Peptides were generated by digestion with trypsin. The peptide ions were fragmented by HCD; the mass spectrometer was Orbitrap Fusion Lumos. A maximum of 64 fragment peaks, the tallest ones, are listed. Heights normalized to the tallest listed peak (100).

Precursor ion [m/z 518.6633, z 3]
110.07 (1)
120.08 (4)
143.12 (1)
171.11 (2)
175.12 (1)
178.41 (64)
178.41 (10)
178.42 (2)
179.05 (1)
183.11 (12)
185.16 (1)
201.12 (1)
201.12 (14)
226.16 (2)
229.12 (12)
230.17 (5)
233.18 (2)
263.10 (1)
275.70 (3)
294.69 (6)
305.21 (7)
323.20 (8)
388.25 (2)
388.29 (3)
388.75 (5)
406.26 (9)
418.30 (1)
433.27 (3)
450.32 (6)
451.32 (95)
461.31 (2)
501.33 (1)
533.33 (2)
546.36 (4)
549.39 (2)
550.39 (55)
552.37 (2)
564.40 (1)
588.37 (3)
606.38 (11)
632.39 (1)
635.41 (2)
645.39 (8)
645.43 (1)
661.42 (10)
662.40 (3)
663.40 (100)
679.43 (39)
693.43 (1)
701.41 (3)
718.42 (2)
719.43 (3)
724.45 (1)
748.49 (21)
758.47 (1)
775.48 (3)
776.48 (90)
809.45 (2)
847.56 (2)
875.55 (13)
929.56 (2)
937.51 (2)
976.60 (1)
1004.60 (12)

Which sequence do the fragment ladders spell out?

Taking the precursor at m/z 518.6633 with its charge of 3+, we get a neutral mass of 1552.968 Da.

Starting from water plus a proton (19.018), the y series reads from the C-terminus:
y1 451.32: +432.30 = K(+304.21)
y2 550.39: +99.07 = V
y3 679.43: +129.04 = E
Between the last y ion and the whole peptide (MH+): 874.55 = unidentified residues

The b-ion series, read from the N-terminus, with a start of 1.007 (one proton):
b1 406.26: +405.25 = T with the terminal +304.21
b3 606.38: +200.12 = a gap consistent with L/I + S, or T + V
b4 663.40: +57.02 = G
b5 776.48: +113.08 = L/I
b6 875.55: +99.07 = V
b7 1004.60: +129.05 = E
The gap from the last b ion to the whole peptide (MH+, less water) is 531.36, which corresponds to a gap consistent with K(+304.21) + V

Putting the steps together: (tmtpro)-T{200.12}GLVEVK(tmtpro). This is not a full sequence. Any L could be I.

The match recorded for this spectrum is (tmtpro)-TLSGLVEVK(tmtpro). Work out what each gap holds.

200.12 = LS (calculated 200.116)
The peptide's calculated mass is 1552.969 Da.

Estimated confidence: 99%
Identified fragments: 663.40 (b4); 451.32 (y1); 776.48 (b5); 550.39 (y2); 679.43 (y3); 748.49 (a5); 201.12 (LS internal); 875.55 (b6); 1004.60 (b7); 229.12 (VE internal); 183.11 (LS-H2O internal); 606.38 (b3); 661.42 (y3-H2O); 406.26 (b1); 645.39 (b4-H2O); 305.21 (cleaved tag); 588.37 (b3-H2O); 275.70 (y2²⁺); 226.16 (y1²⁺); 847.56 (a6); 171.11 (GL internal); 635.41 (a4); 976.60 (a7); 143.12 (GL-CO internal); 758.47 (b5-H2O); 501.33 (b2-H2O)